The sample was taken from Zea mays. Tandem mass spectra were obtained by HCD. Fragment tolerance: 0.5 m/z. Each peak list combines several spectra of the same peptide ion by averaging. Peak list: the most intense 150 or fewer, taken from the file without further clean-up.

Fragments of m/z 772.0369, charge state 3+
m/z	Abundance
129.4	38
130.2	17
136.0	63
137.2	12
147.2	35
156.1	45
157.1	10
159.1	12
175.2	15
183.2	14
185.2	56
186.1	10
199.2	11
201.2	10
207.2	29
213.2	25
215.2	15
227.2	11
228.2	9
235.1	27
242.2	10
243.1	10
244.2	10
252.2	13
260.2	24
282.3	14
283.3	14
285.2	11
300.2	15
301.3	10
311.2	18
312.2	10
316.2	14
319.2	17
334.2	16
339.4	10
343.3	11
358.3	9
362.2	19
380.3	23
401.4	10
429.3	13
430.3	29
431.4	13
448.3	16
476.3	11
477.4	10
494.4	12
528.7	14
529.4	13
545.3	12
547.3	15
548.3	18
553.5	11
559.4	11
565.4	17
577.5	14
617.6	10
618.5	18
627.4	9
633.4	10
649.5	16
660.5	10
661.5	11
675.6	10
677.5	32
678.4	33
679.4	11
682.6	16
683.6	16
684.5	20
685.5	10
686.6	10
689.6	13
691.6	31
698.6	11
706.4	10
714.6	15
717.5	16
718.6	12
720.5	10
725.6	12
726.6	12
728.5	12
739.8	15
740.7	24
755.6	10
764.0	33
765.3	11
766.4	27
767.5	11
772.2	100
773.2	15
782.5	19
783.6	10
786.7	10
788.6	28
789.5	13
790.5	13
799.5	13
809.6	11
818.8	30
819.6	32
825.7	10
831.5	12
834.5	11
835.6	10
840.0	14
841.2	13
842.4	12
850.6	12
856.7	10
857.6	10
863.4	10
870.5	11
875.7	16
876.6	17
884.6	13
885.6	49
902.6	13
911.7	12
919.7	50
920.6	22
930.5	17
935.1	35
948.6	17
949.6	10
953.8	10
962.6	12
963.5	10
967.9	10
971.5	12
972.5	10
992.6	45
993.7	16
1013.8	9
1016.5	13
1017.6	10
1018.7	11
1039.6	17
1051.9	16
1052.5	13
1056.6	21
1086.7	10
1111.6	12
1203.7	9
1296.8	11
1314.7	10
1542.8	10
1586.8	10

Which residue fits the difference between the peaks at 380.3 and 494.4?
Gap 114.1: asparagine (N), residue mass 114.0.

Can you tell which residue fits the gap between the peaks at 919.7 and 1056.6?
Peak-to-peak difference 136.9; matches histidine (H), residue mass 137.1.

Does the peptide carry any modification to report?
No modifications to list.

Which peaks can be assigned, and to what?
147.2 y1, 260.2 y2, 430.3 y4, 545.3 y5, 717.5 y7, 788.6 y8, 919.7 y9, 1056.6 y10, 1203.7 y11, 1586.8 y14, 875.7 y15^2, 691.6 y18^3, 380.3 b3, 494.4 b4, 565.4 b5, 948.6 b8, 1111.6 b9, 698.6 b11^2, 764.0 b12^2, 799.5 b13^2, 885.6 b15^2, 971.5 b17^2, 476.3 b4-H2O, 547.3 b5-H2O, 548.3 b5-NH3, 930.5 b8-H2O, 766.4 parent-H2O^3, 136.0 immonium Y, 789.5 y8 M+1, 920.6 y9 M+1, 949.6 b8 M+1

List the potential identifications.
ELHNAYGYYFHMATADGLLK [0.99]

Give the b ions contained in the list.
b3, b4, b5, b8, b9, b11, b12, b13, b15 and b17.